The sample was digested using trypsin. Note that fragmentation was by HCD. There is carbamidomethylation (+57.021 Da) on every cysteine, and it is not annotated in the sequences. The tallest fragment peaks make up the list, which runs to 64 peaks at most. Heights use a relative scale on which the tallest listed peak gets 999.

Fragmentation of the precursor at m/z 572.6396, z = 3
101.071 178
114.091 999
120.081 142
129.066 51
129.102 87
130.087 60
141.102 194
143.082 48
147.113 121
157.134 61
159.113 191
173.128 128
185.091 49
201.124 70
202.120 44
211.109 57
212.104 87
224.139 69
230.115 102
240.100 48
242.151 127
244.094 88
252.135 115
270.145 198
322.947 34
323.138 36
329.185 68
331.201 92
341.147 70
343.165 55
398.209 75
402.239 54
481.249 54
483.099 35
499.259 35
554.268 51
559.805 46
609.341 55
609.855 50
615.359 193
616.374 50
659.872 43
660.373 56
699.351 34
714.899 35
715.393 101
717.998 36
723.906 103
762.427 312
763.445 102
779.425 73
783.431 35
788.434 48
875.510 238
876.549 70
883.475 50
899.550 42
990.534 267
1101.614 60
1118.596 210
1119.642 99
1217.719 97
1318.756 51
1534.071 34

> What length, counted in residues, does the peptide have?
15 residues in total.

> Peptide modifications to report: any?
Yes; acetylation on the N-terminus.

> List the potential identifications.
{"(+42.01)-VQQTVQDLFGRAPSK": 0.99}

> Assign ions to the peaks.
101.071,imm(Q)
114.091,a1
120.081,imm(F)
129.102,y1-H2O
130.087,y1-NH3
147.113,y1
173.128,TV-CO internal
185.091,PS internal
201.124,TV internal
202.120,QT-CO internal
212.104,QT-H2O internal
230.115,QT internal
242.151,a2
244.094,QD internal
252.135,b2-H2O
270.145,b2
329.185,QTV internal
331.201,y3
343.165,VQD internal
398.209,b3
402.239,y4
481.249,b4-H2O
499.259,b4
559.805,y10²⁺
609.341,y11²⁺
615.359,y6
659.872,y12²⁺
660.373,y12²⁺ iso1
714.899,y13-H2O²⁺
715.393,y13-NH3²⁺
723.906,y13²⁺
762.427,y7
875.510,y8
990.534,y9
1118.596,y10

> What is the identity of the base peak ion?
Identity of m/z 114.091: a1 - the first residue (V), charge 1+, minus CO.